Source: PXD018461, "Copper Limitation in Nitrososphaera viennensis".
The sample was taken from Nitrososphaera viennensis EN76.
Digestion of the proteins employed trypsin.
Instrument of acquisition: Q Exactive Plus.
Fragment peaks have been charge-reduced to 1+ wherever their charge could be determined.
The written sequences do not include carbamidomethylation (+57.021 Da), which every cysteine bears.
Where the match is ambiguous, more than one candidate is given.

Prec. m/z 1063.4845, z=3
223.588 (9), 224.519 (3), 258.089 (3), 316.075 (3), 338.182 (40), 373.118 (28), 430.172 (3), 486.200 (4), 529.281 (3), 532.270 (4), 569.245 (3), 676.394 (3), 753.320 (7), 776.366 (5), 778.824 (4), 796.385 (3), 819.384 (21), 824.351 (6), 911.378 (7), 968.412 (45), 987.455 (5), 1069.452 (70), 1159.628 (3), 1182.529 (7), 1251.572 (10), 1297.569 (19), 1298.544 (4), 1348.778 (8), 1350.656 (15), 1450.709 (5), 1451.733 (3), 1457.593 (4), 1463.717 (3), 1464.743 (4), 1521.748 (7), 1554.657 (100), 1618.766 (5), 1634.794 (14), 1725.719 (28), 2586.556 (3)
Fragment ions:
338.182,y2+ +YR
753.320,y6+
824.351,y7+ +A
911.378,y8+ +S
968.412,y9+ +G
1069.452,y10+ +T
1182.529,y11+ +I
1297.569,y12+ +D
1457.593,y13+ +C
1554.657,y14+ +P
1725.719,y16+ +GN
819.384,b6+
987.455,b8+ +PA
1251.572,b10+ +TY
1350.656,b11+ +V
1463.717,b12+ +I
1634.794,b14+ +GN
258.089,int. PC
373.118,int. PCD
430.172,int. EHY
486.200,int. PCDI
Candidates:
- [Carbamyl]-AFKEHYPATYVIGNPCDITGSANADDYR (0.60)
- AFK[Carbamyl]EHYPATYVIGNPCDITGSANADDYR (0.20)
Localization is not certain.
Measured neutral mass: 3187.432 Da